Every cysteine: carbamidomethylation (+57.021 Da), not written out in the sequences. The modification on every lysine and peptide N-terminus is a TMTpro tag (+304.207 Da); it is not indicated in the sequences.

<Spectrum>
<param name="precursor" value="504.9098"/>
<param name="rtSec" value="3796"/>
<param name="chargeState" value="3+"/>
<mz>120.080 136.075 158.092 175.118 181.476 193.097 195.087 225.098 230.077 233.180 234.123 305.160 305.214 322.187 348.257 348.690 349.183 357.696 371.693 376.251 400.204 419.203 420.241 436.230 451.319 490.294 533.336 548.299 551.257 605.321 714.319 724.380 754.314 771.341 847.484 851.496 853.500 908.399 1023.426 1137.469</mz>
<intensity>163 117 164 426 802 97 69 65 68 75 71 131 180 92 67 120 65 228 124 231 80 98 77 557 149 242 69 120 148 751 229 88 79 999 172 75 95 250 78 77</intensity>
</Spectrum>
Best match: ANDHGYDNFR
Estimated confidence: 0.99
PTMs: only the fixed ones
Formula: C59[13C]7H94N18[15N]2O21
Theoretical neutral mass: 1511.7078 Da
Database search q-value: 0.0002
Measured neutral mass: 1511.708 Da
Stretches of unproven order: none
Annotated peaks: 175.118 y1 | 322.187 y2 | 436.230 y3 | 551.257 y4 | 714.319 y5 | 771.341 y6 | 908.399 y7 | 1023.426 y8 | 1137.469 y9 | 376.251 b1 | 490.294 b2 | 605.321 b3 | 371.693 b4^2 | 400.204 b5^2 | 158.092 y1-NH3 | 305.160 y2-NH3 | 419.203 y3-NH3 | 754.314 y6-NH3 | 348.257 a1 | 195.087 int. HG | 230.077 int. ND | 120.080 imm(F) | 136.075 imm(Y) | 305.214 cleaved tag

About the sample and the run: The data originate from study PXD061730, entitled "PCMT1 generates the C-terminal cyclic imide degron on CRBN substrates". The study's record names Homo sapiens and Mus musculus. The sample: run type: fraction series; material: hippocampus; tmt channels: wild type and Crbn knockout mice (4 each); fraction: 10. The proteins were cleaved with trypsin. Fragmentation by HCD; spectra measured on Orbitrap Eclipse.